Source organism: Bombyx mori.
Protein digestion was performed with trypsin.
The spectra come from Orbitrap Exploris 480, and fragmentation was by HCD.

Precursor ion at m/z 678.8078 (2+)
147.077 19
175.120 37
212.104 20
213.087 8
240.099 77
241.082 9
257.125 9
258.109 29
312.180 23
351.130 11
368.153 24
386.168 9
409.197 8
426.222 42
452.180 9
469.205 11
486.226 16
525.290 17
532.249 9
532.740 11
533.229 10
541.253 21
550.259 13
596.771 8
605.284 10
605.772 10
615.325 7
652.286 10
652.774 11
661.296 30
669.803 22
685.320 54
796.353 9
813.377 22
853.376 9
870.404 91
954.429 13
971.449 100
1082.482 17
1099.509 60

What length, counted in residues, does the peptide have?
It has 11 residues.

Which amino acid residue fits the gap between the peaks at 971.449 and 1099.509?
The separation is 128.060, consistent with glutamine (Q) at residue mass 128.059.

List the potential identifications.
{"EQQTGQC[Carbamidomethyl]VNHR": 0.99}

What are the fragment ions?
[(971.45, "y8"), (870.40, "y7"), (240.10, "b2-H2O"), (1099.51, "y9"), (685.32, "y5"), (426.22, "y3"), (175.12, "y1"), (258.11, "b2"), (368.15, "b3-H2O"), (312.18, "y2"), (813.38, "y6"), (669.80, "prec-H2O++"), (541.25, "y9-H2O++"), (1082.48, "y9-NH3"), (525.29, "y4"), (486.23, "y8++"), (550.26, "y9++"), (954.43, "y8-NH3"), (469.21, "b4-H2O"), (605.77, "y10-NH3++"), (605.28, "y10-H2O++"), (257.13, "internal QQ"), (796.35, "y6-NH3"), (853.38, "y7-NH3"), (241.08, "b2-NH3"), (386.17, "b3"), (409.20, "y3-NH3")]

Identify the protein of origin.
Apolipoprotein D (692624, A0A8R2GCQ3), residues 1668 to 1678 (shared; other genes: 2).

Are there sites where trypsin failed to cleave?
No missed sites.

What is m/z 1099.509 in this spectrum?
The ion at m/z 1099.509 is y9, corresponding to the last 9 residues (QTGQCVNHR), charge 1+.

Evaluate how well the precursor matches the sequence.
Theoretical m/z 678.8073; mass error +0.7 ppm.